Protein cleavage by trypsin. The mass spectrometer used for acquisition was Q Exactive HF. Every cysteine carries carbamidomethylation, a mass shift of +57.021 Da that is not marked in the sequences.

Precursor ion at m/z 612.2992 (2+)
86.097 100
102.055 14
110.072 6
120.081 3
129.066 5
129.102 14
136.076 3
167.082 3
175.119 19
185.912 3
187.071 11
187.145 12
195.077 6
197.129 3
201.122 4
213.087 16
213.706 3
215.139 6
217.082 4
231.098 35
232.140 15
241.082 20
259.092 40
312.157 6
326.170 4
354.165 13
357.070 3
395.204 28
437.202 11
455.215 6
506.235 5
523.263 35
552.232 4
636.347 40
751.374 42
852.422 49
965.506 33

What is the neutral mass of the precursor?
In daltons, 1222.584, from (m/z − 1.00728) × 2.

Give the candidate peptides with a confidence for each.
EELTDIQYGR (0.99)

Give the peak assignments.
175.12 → y1
232.14 → y2
395.20 → y3
523.26 → y4
636.35 → y5
751.37 → y6
852.42 → y7
965.51 → y8
259.09 → b2
506.24 → y4-NH3
241.08 → b2-H2O
354.17 → b3-H2O
455.22 → b4-H2O
102.06 → a1
231.10 → a2
187.15 → LT-CO internal
197.13 → LT-H2O internal
215.14 → LT internal
217.08 → TD internal
86.10 → L/I immonium
136.08 → Y immonium

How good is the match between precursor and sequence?
The m/z calculates to 612.2988, so the error is +0.7 ppm.